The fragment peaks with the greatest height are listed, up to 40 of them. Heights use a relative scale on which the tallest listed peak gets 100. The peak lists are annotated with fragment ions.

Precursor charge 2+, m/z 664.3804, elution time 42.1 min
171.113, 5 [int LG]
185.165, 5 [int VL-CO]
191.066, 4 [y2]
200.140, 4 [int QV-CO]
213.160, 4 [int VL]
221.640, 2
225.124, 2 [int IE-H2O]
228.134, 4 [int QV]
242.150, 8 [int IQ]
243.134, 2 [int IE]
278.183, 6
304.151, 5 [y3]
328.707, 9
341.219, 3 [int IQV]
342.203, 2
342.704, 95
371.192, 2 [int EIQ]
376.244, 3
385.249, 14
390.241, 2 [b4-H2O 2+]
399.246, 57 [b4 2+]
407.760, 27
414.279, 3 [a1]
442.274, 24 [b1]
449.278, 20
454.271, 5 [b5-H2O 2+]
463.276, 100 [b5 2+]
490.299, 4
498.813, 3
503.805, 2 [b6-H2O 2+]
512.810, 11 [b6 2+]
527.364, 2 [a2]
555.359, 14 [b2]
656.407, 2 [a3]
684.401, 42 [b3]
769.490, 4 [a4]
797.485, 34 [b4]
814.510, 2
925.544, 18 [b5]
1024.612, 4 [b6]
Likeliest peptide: (tmtpro)-HIEIQVLGD
Probability: 99%
Theoretical neutral mass: 1326.7468 Da
Precursor error: -0.4 ppm
Share of listed intensity explained: 67%
Bond coverage: 7 of 8
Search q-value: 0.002
From protein: Propionyl-CoA carboxylase alpha chain, mitochondrial (Pcca, Q91ZA3)

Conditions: Species: Mus musculus. Sample conditions: extract: streptavidin-enriched biotinylated proteins; fraction: fraction 5. Proteins were digested with trypsin. Fragmentation: HCD.